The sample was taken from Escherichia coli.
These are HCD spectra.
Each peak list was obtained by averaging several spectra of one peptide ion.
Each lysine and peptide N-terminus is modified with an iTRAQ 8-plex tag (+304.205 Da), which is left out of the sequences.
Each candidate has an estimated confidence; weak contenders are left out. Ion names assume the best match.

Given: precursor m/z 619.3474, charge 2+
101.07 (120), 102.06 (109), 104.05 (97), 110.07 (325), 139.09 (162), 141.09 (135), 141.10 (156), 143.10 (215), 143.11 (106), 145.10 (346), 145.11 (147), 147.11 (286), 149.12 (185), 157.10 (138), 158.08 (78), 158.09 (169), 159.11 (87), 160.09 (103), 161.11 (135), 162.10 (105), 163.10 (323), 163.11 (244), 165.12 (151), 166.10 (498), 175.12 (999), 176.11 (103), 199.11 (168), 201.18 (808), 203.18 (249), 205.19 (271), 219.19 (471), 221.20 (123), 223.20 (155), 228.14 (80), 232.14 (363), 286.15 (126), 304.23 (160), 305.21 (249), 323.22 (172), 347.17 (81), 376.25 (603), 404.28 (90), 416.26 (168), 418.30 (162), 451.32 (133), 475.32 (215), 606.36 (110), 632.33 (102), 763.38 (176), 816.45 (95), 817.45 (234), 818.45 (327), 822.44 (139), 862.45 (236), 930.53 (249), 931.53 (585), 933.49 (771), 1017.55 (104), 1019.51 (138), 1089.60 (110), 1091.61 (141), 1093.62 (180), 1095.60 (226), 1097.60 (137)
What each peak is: imm. Q 101.07, imm. E 102.06, imm. M 104.05, y1-NH3 158.09, y1 175.12, y2-NH3 286.15, whole tag 305.21, b1 376.25, y3 416.26, b2 475.32, b3 606.36, y5 632.33, y6 763.38, b5 822.44, y7 862.45
Sequence: AVMSELQR
Confidence: very high
Could also be: nothing close
Mods: only the fixed ones
Molecular formula: C45[13C]7H92N15[15N]O16S
Monoisotopic mass: 1236.6803 Da
Intensity explained: 25%
Cleavages seen: 5 of 7
Protein: Trk system potassium uptake protein TrkA (trkA, P0AGI8)
Residues: 220-227